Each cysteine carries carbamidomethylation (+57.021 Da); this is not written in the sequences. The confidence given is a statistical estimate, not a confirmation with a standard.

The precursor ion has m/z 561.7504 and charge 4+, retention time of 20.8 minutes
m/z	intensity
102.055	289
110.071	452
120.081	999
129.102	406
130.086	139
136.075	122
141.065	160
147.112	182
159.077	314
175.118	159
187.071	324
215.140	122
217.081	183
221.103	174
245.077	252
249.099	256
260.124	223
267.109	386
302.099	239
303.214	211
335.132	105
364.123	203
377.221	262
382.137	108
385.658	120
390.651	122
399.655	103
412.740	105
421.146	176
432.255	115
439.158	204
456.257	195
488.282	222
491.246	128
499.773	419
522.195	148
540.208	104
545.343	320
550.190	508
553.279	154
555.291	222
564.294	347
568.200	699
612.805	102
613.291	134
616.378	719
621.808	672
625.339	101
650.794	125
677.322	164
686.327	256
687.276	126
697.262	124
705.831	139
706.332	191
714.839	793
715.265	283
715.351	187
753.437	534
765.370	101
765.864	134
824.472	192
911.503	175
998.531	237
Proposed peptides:
1. EHDGEFTGEDESSAHALERK (0.99)
Modified residues: none | Elemental formula: C92H138N28O38 | Error: -0.1 ppm | Explained intensity: 85% | Bond coverage: 18 of 19
Assignments: 147.112: y_1 +K, 303.214: y_2 +R, 432.255: y_3 +E, 545.343: y_4 +L, 616.378: y_5 +A, 753.437: y_6 +H, 377.221: y_6^2+, 824.472: y_7 +A, 412.740: y_7^2+, 911.503: y_8 +S, 456.257: y_8^2+, 998.531: y_9 +S, 499.773: y_9^2+, 564.294: y_10^2+ +E, 621.808: y_11^2+ +D, 686.327: y_12^2+ +E, 714.839: y_13^2+ +G, 765.370: y_14^2+ +T, 267.109: b_2 +EH, 382.137: b_3 +D, 439.158: b_4 +G, 568.200: b_5 +E, 715.265: b_6 +F, 129.102: y_1-H2O, 130.086: y_1-NH3, 555.291: y_10-H2O^2+, 612.805: y_11-H2O^2+, 613.291: y_11-NH3^2+, 677.322: y_12-H2O^2+, 705.831: y_13-H2O^2+, 706.332: y_13-NH3^2+, 249.099: b_2-H2O, 364.123: b_3-H2O, 421.146: b_4-H2O, 550.190: b_5-H2O, 697.262: b_6-H2O, 399.655: b_7-H2O^2+, 102.055: a_1, 540.208: a_5, 687.276: a_6, 141.065: internal-TG-H2O, 159.077: internal-TG, 187.071: internal-GE, 217.081: internal-ES, 245.077: internal-ED, 302.099: internal-DGE, 110.071: imm(H), 120.081: imm(F)

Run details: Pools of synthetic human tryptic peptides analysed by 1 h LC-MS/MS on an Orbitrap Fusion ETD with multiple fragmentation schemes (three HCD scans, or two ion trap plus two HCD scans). Recorded for this sample: run type: standard. Spectra were acquired by HCD fragmentation. No biological sample was used; the peptides were synthesised.